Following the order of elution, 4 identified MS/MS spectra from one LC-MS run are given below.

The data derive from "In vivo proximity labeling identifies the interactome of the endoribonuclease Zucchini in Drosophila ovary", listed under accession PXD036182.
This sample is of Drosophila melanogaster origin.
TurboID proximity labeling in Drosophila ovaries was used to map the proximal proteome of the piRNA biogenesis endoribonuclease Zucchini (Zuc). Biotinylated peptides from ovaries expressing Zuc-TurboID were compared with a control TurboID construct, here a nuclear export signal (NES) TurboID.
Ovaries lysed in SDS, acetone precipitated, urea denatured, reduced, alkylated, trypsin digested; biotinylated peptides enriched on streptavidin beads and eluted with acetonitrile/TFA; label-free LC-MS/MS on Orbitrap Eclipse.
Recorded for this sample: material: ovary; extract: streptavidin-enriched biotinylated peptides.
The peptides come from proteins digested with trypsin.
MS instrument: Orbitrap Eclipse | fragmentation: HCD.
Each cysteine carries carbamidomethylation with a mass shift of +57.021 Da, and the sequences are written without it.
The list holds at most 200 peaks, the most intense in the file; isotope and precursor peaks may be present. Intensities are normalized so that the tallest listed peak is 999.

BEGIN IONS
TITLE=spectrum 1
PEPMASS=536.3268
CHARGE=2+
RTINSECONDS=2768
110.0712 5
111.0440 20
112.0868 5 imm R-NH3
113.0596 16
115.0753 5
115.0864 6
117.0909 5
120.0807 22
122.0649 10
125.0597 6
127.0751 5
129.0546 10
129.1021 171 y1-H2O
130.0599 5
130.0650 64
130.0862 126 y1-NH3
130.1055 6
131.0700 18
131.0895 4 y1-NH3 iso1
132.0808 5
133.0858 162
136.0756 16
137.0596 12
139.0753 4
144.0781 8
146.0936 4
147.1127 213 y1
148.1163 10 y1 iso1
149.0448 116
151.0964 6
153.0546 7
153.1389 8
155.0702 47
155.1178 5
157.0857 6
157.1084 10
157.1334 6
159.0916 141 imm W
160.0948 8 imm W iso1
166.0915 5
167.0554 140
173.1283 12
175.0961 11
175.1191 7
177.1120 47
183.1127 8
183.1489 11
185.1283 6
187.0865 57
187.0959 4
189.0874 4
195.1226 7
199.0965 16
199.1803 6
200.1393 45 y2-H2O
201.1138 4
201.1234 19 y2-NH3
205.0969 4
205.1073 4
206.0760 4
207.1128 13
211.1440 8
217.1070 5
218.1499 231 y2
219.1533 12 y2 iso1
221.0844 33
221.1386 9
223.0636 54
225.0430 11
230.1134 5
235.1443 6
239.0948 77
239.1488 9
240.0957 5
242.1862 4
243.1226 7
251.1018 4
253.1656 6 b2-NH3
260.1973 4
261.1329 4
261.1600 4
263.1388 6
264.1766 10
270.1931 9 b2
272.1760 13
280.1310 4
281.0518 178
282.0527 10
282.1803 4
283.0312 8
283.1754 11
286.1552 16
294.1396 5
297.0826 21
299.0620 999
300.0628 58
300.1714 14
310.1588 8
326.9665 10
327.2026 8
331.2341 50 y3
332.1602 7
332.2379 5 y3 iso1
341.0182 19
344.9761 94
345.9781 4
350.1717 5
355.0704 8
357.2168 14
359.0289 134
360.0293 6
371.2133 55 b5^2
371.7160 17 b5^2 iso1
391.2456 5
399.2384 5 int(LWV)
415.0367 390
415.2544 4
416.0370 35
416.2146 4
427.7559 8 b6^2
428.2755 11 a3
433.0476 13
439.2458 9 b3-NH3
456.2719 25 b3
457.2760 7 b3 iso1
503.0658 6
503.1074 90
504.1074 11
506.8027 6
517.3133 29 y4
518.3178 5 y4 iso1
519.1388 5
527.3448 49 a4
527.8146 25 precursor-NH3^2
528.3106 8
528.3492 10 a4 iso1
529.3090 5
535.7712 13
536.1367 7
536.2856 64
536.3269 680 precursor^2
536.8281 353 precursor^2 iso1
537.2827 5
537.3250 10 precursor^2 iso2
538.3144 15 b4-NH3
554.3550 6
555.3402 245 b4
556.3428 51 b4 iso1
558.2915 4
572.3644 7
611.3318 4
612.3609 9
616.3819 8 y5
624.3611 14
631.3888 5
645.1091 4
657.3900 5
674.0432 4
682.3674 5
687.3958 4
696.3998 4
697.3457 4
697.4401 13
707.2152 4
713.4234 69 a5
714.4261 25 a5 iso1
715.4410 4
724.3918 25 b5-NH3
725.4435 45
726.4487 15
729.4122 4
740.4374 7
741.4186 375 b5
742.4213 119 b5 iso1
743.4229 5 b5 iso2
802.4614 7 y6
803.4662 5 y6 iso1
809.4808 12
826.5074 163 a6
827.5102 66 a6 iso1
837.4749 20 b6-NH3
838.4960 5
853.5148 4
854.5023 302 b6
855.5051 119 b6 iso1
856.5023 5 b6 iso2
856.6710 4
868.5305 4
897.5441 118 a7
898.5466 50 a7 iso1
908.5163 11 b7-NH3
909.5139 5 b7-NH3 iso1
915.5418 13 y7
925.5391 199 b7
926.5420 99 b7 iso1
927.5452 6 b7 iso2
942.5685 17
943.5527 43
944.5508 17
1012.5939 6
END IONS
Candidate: RLWVWLAK
Reliability: 0.99
Close rivals: none found
Theoretical neutral mass: 1070.6389 Da | Error: +0.1 ppm | Matched intensity: 54% | Species: Drosophila melanogaster | Precursor neutral mass: 1070.639 Da

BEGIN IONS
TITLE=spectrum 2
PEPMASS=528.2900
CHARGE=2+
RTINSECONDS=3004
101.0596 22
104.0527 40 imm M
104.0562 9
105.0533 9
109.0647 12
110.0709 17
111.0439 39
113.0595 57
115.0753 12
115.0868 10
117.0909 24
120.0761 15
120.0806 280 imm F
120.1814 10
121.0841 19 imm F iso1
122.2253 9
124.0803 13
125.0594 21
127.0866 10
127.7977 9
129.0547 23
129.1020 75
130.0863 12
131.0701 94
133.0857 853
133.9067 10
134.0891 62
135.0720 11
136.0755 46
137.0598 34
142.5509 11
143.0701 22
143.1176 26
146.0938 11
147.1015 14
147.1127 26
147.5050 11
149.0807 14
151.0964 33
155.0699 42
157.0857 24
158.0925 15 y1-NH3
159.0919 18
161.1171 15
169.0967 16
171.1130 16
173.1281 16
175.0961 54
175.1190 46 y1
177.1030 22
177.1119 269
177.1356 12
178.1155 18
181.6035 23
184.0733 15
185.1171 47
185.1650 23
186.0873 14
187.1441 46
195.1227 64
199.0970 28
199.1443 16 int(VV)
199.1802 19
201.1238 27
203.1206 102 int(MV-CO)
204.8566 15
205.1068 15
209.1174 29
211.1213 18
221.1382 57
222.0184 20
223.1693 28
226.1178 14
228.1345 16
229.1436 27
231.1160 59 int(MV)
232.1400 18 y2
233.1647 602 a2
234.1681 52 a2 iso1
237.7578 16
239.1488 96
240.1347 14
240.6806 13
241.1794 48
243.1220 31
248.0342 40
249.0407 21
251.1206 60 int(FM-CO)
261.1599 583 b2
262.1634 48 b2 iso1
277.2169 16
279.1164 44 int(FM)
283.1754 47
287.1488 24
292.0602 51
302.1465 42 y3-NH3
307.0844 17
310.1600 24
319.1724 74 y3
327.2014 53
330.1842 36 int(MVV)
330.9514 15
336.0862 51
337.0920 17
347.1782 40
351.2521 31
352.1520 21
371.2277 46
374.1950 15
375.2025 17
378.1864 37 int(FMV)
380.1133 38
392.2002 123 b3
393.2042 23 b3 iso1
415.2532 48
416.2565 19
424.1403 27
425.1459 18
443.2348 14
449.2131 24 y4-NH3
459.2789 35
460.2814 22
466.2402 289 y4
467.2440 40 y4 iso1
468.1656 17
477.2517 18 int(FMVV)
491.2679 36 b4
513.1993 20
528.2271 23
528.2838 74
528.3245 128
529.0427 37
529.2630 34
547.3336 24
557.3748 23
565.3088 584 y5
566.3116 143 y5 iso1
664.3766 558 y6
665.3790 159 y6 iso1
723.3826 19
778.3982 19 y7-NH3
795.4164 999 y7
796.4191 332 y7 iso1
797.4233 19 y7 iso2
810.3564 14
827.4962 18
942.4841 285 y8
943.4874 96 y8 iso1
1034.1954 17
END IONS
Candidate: IFMVVFSGR
Reliability: 0.99
Close rivals: none found
Theoretical neutral mass: 1054.5634 Da | Error: +2.0 ppm | Matched intensity: 59% | Species: Drosophila melanogaster | Precursor neutral mass: 1054.565 Da

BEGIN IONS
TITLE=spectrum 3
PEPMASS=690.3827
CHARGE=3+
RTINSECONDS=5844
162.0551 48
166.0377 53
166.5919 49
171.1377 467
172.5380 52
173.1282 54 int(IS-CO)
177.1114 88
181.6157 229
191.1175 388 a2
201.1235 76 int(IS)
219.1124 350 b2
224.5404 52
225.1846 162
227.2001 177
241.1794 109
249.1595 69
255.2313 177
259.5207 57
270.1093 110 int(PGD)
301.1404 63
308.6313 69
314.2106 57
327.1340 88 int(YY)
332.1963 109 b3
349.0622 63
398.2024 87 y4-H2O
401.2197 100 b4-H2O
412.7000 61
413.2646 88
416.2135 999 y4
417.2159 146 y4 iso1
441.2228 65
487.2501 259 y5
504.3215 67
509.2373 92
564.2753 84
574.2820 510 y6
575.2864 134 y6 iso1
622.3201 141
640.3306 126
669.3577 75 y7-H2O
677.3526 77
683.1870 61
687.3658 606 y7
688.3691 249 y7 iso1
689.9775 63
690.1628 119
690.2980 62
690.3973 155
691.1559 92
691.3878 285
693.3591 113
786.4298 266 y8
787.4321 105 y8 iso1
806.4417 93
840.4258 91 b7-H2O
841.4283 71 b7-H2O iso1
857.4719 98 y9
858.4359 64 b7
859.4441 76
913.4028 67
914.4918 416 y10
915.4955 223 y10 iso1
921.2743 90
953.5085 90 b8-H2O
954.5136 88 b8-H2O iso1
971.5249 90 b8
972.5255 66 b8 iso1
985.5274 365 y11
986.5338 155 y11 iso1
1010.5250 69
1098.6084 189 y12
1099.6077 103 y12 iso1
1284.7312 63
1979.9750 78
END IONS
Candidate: AFISIYYLLAGAVLSAPGDK
Reliability: 0.99
Close rivals: none found
Theoretical neutral mass: 2068.1245 Da | Error: +0.9 ppm | Matched intensity: 61% | Species: Drosophila melanogaster | Precursor neutral mass: 2068.126 Da

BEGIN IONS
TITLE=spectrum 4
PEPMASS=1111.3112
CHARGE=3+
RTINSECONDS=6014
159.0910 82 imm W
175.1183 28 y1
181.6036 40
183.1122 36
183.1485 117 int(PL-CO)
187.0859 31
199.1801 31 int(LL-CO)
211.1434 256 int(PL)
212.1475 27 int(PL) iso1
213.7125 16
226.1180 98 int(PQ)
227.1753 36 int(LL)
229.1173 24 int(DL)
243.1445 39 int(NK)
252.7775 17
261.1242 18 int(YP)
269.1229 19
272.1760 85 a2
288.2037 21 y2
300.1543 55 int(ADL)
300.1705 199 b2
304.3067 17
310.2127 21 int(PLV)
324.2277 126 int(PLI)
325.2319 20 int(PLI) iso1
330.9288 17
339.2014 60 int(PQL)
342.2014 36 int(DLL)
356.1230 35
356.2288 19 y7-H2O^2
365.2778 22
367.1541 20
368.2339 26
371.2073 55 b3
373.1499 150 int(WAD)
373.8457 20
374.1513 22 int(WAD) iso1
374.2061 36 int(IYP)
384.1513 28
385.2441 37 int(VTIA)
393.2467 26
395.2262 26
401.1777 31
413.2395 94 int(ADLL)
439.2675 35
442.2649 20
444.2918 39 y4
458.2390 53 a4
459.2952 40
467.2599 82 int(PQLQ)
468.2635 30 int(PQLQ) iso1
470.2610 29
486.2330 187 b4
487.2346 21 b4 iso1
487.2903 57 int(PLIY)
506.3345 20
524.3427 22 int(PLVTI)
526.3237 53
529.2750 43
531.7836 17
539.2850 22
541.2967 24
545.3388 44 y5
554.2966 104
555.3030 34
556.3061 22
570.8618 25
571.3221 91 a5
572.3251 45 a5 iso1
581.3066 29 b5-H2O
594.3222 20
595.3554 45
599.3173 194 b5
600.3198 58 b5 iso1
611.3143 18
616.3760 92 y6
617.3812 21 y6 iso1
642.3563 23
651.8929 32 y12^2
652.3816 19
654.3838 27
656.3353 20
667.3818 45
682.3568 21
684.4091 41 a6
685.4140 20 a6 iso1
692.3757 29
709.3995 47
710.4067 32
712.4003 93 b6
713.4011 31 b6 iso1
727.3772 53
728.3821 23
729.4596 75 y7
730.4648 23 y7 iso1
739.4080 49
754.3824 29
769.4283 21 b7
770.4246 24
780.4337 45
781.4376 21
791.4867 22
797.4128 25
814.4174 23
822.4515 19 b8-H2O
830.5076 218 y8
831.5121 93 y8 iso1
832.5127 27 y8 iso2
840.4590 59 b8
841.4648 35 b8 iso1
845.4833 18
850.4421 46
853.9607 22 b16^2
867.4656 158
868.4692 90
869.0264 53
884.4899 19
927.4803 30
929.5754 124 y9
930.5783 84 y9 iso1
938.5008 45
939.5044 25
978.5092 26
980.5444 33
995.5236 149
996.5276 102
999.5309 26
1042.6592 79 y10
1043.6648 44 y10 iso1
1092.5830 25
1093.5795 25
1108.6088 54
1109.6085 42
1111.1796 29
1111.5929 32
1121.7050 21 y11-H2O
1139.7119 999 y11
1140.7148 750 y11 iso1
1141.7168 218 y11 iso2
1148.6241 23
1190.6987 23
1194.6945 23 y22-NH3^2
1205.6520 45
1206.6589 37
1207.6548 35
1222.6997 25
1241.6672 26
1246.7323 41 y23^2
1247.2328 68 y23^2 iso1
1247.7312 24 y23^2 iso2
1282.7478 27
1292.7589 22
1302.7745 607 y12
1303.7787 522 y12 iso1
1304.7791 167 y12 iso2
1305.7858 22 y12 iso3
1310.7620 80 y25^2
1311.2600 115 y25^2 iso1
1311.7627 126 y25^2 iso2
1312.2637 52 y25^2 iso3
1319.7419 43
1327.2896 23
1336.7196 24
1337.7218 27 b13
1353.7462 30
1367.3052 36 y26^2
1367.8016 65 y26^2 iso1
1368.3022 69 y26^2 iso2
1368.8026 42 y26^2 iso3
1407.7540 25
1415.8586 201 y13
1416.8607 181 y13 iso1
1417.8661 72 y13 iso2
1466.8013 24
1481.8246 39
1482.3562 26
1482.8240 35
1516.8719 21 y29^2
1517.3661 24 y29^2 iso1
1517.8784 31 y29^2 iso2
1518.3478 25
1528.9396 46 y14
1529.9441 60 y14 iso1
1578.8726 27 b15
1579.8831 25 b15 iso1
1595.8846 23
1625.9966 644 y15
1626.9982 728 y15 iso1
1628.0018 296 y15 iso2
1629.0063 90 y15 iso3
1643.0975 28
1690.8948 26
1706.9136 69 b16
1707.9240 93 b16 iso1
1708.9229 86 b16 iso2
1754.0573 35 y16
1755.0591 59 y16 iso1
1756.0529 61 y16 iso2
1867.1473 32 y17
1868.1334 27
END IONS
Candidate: LWADLLGASANKPQLQPLIYPLVTIATGVIR
Reliability: 0.99
Close rivals: none found
Theoretical neutral mass: 3330.9068 Da | Error: +1.5 ppm | Matched intensity: 77% | Species: Drosophila melanogaster | Precursor neutral mass: 3330.912 Da